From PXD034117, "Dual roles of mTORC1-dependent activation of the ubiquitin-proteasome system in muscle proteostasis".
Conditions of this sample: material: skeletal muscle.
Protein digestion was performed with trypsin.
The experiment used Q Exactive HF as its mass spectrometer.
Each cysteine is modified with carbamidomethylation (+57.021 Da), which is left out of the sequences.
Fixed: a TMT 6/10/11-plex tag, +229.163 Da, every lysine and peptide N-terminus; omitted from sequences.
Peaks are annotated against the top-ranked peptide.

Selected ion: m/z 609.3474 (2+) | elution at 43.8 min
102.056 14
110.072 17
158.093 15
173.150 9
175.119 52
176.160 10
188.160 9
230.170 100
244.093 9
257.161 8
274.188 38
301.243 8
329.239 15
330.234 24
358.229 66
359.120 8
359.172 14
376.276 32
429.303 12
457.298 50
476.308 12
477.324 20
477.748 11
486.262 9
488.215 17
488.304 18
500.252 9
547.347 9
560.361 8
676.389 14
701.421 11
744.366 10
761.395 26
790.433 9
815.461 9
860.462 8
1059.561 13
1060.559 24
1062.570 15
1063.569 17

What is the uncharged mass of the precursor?
1216.680 Da [(m/z − 1.00728) × 2].

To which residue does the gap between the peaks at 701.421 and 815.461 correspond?
Observed 114.040, residue mass 114.043, matched to asparagine (N).

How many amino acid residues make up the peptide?
8 residues long.

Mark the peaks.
[(175.119, "y1 +R"), (274.188, "y2 +V"), (761.395, "y6"), (860.462, "y7 +V"), (358.229, "b1 +Q"), (457.298, "b2 +V"), (701.421, "b4 +PF"), (815.461, "b5 +N"), (158.093, "y1-NH3"), (257.161, "y2-NH3"), (500.252, "y4-NH3"), (744.366, "y6-NH3"), (330.234, "a1"), (429.303, "a2"), (244.093, "int. NE"), (359.172, "int. PFN"), (488.215, "int. PFNE"), (102.056, "imm. E"), (230.170, "intact tag")]

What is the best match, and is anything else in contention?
{"QVPFNEVR": "very strong, 99%"}

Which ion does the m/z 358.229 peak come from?
Peak at m/z 358.229, assigned b1: the first residue (Q), charge 1+.

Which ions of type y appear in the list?
y1, y2, y6 and y7.